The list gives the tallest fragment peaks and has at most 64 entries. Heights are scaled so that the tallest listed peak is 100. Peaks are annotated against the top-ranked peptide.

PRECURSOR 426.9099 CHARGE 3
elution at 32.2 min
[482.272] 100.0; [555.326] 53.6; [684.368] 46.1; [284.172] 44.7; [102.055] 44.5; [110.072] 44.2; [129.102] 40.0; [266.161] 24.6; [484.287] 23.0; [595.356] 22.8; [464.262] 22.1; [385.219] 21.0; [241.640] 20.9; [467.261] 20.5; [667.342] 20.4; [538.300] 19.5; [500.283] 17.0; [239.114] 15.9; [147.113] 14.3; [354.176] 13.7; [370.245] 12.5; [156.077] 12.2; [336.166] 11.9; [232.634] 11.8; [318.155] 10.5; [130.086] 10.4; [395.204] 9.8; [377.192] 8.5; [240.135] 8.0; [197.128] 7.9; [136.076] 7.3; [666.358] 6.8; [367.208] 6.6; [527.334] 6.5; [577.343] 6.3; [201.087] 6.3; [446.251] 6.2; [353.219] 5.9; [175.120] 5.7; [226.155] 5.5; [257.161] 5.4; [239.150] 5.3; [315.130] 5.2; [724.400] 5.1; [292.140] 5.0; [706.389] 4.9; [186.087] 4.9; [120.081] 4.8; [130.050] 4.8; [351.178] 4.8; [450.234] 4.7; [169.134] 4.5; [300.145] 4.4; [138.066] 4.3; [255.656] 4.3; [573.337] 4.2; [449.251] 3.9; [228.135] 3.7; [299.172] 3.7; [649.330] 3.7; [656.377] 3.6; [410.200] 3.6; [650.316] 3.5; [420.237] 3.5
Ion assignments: 147.113 (y1) | 284.172 (y2) | 385.219 (y3) | 482.272 (y4) | 241.640 (y4 2+) | 595.356 (y5) | 724.400 (y6) | 257.161 (b2) | 370.245 (b3) | 484.287 (b4) | 555.326 (b5) | 684.368 (b6) | 129.102 (y1-H2O) | 130.086 (y1-NH3) | 266.161 (y2-H2O) | 367.208 (y3-H2O) | 464.262 (y4-H2O) | 232.634 (y4-H2O 2+) | 577.343 (y5-H2O) | 706.389 (y6-H2O) | 239.150 (b2-H2O) | 240.135 (b2-NH3) | 120.081 (b2-H2O 2+) | 353.219 (b3-NH3) | 467.261 (b4-NH3) | 538.300 (b5-NH3) | 666.358 (b6-H2O) | 667.342 (b6-NH3) | 527.334 (a5) | 656.377 (a6) | 186.087 (int NA) | 201.087 (int AE) | 228.135 (int IN) | 239.114 (int TH) | 299.172 (int INA) | 315.130 (int NAE) | 318.155 (int PTH-H2O) | 336.166 (int PTH) | 449.251 (int LPTH) | 102.055 (E immonium) | 110.072 (H immonium)
Leading candidate: KQINAELPTHK [99%]
Chemical formula: C56H95N17O17; Precursor mass error: -1.0 ppm; Bond coverage: 9 of 10; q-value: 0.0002; Protein match: Acetate kinase (ackA, D8DU70); Species: Segatella baroniae; Neutral mass: 1277.708 Da

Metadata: The sample comes from Segatella baroniae B14. The sample: strain: B14; material: cells; medium: M2-B. The peptides come from proteins digested with trypsin. Instrument: Q Exactive HF, HCD.